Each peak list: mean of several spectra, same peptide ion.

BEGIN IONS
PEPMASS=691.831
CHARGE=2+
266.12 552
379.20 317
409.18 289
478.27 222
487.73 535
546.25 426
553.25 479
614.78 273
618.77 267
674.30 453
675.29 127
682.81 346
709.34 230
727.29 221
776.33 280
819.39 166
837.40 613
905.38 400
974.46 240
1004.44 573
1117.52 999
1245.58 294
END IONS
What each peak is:
m/z 409.18: y(3)+ +MMK
m/z 546.25: y(4)+ +H
m/z 675.29: y(5)+ +E
m/z 776.33: y(6)+ +T
m/z 905.38: y(7)+ +E
m/z 1004.44: y(8)+ +V
m/z 1117.52: y(9)+ +I
m/z 1245.58: y(10)+ +Q
m/z 266.12: b(2)+ +HQ
m/z 379.20: b(3)+ +I
m/z 478.27: b(4)+ +V
m/z 837.40: b(7)+ +ETE
m/z 974.46: b(8)+ +H
m/z 487.73: b(8)++
m/z 553.25: b(9)++ +M
m/z 618.77: b(10)++ +M
m/z 614.78: y(10)-NH3++
m/z 819.39: b(7)-H2O+
m/z 682.81: precursor-H2O++
Assignment: HQIVETEHMMK
Assignment confidence: 0.99
Lower-ranked matches: none close
Elemental formula: C58H95N17O18S2
Intensity explained: 89%
Order taken from the database: none

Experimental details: In terms of species, the sample is from Zea mays. Fragmentation was carried out by CID.